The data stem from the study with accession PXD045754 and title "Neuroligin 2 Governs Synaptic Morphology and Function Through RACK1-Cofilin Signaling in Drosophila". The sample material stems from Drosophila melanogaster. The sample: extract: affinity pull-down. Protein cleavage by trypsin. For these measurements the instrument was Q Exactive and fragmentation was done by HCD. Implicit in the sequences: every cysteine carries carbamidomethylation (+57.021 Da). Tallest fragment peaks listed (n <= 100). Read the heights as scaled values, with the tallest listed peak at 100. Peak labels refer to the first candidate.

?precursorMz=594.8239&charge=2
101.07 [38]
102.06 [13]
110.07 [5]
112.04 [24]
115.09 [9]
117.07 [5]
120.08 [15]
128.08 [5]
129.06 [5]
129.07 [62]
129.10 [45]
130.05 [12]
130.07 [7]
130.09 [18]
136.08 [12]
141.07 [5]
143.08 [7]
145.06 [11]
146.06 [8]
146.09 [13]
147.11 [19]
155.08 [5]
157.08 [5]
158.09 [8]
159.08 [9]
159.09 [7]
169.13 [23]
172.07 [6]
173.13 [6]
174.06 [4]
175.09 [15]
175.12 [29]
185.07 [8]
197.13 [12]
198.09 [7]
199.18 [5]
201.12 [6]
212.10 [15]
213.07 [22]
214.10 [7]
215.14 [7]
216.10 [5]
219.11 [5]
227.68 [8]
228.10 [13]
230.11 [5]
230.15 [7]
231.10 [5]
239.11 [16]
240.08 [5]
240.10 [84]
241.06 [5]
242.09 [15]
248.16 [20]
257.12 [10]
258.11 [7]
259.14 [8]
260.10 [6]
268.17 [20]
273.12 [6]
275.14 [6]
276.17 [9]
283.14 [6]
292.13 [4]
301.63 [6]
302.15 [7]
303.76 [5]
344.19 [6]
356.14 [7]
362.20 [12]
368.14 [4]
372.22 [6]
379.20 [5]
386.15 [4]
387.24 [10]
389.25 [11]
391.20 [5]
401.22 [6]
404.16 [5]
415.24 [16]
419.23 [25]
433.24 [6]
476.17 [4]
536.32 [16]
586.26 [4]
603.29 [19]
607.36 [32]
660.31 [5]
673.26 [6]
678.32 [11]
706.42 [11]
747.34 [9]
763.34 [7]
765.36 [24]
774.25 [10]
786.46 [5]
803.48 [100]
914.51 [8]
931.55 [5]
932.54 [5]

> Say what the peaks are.
101.07 imm(Q)
102.06 a1
120.08 imm(F)
130.05 b1
158.09 y1-NH3
175.12 y1
230.11 a2
240.10 b2-H2O
258.11 b2
259.14 y2-NH3
268.17 internal PVA
276.17 y2
372.22 y3-NH3
389.25 y3
415.24 internal PVAF
536.32 y4
607.36 y5
706.42 y6
786.46 y7-NH3
803.48 y7
914.51 y8-NH3
931.55 y8

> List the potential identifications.
(ac)-SQQPVAFLTR, 99%

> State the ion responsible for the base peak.
m/z 803.48 is due to y7, that is, the last 7 residues (PVAFLTR), charge 1+.

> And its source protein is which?
6-pyruvoyl tetrahydrobiopterin synthase (pr, P48611), residues 2 to 11.

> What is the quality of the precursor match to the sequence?
Calculated m/z 594.8222 implies an error of +2.8 ppm.